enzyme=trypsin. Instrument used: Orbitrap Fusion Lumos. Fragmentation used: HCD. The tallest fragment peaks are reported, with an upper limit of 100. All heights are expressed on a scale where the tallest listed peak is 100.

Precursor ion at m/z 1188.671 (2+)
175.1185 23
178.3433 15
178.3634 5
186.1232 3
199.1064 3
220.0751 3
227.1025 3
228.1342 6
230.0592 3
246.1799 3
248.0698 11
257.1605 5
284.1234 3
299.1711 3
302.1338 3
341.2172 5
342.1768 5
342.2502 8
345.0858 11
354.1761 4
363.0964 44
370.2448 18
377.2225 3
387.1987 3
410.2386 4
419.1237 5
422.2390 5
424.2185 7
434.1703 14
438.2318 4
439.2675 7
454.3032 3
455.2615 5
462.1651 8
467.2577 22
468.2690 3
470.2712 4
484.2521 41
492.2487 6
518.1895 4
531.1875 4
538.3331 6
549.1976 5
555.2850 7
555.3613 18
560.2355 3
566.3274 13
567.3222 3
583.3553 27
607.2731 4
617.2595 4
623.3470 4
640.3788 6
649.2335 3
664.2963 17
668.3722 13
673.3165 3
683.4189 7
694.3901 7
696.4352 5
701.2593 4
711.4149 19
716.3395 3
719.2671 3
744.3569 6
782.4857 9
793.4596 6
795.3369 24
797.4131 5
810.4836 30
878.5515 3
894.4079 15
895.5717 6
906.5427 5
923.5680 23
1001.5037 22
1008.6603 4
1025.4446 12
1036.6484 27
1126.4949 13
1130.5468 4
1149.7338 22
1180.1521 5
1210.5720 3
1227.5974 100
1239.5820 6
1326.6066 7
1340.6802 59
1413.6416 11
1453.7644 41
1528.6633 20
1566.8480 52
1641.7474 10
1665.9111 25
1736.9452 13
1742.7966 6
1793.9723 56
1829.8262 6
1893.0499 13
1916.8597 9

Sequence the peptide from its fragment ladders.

Neutral mass 2375.327 Da (precursor m/z 1188.671, 2+).

The y series is read from the C-terminus and starts from water plus a proton (19.018):
y1 175.1185: +156.1007 = R
y3 387.1987: +212.0802 = a gap that may be D + P (this step gives no order)
y4 484.2521: +97.0534 = P
y5 555.2850: +71.0329 = A
y6 668.3722: +113.0872 = L/I
y7 797.4131: +129.0409 = E
y9 1001.5037: +204.0906 = a gap that may be F + G (this step gives no order)
y10 1130.5468: +129.0431 = E
y11 1227.5974: +97.0506 = P
y12 1340.6802: +113.0828 = L/I
y13 1453.7644: +113.0842 = L/I
y14 1566.8480: +113.0836 = L/I
y15 1665.9111: +99.0631 = V
y16 1736.9452: +71.0341 = A
y17 1793.9723: +57.0271 = G
What remains between the final y ion and the whole peptide (MH+)? 582.36 = a gap (residues unknown)

For the b series, read from the N-terminus and start from a proton (1.007):
b2 186.1232: +185.1159 = a gap that may be G + K (this step gives no order)
b3 257.1605: +71.0373 = A
b4 370.2448: +113.0843 = L/I
b6 583.3553: +213.1105 = a gap that may be G + R, or N + V (this step gives no order)
b7 640.3788: +57.0235 = G
b8 711.4149: +71.0361 = A
b9 810.4836: +99.0687 = V
b10 923.5680: +113.0844 = L/I
b11 1036.6484: +113.0804 = L/I
b12 1149.7338: +113.0854 = L/I

Together the steps give [gap 185.1159]AL[gap 213.1105]GAVLLLPE[gap 204.0906]ELAP[gap 212.0802]R, with each open stretch written as its mass. I and L are not distinguished.

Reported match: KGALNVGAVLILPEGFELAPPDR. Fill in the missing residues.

KG weighs 185.116, for the gap of 185.1159.
NV weighs 213.111, for the gap of 213.1105.
GF weighs 204.090, for the gap of 204.0906.
PD weighs 212.080, for the gap of 212.0802.
Calculated mass 2375.321 Da; observed 2375.327 Da.

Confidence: 0.99
Assigned peaks: 175.1185 y1, 387.1987 y3, 484.2521 y4, 555.2850 y5, 668.3722 y6, 797.4131 y7, 1001.5037 y9, 1130.5468 y10, 1227.5974 y11, 1340.6802 y12, 1453.7644 y13, 1566.8480 y14, 1665.9111 y15, 1736.9452 y16, 1793.9723 y17, 186.1232 b2, 257.1605 b3, 370.2448 b4, 583.3553 b6, 640.3788 b7, 711.4149 b8, 810.4836 b9, 923.5680 b10, 1036.6484 b11, 1149.7338 b12, 1210.5720 y11-NH3, 467.2577 b5-NH3, 566.3274 b6-NH3, 623.3470 b7-NH3, 694.3901 b8-NH3, 793.4596 b9-NH3, 906.5427 b10-NH3, 342.2502 a4, 555.3613 a6, 683.4189 a8, 782.4857 a9, 895.5717 a10, 1008.6603 a11, 1180.1521 p-NH3^2+, 199.1064 PE-CO internal, 227.1025 PE internal, 228.1342 LN internal, 284.1234 PEG internal, 299.1711 ALN internal, 341.2172 GAVL internal, 342.1768 NVGA internal, 560.2355 PEGFE internal, 673.3165 PEGFEL internal
Likely also present: C[Carbamidomethyl]SDVSSTIDSSLTMVMGDDMVK, 2+, precursor 1189.52. Ions: 246.1799 y2, 248.0698 b2, 363.0964 b3, 377.2225 y3, 462.1651 b4, 492.2487 y4, 549.1976 b5, 607.2731 y5, 664.2963 y6, 795.3369 y7, 894.4079 y8, 1025.4446 y9, 1126.4949 y10, 1239.5820 y11, 1326.6066 y12, 1413.6416 y13, 1528.6633 y14, 1641.7474 y15, 1742.7966 y16, 1829.8262 y17, 1916.8597 y18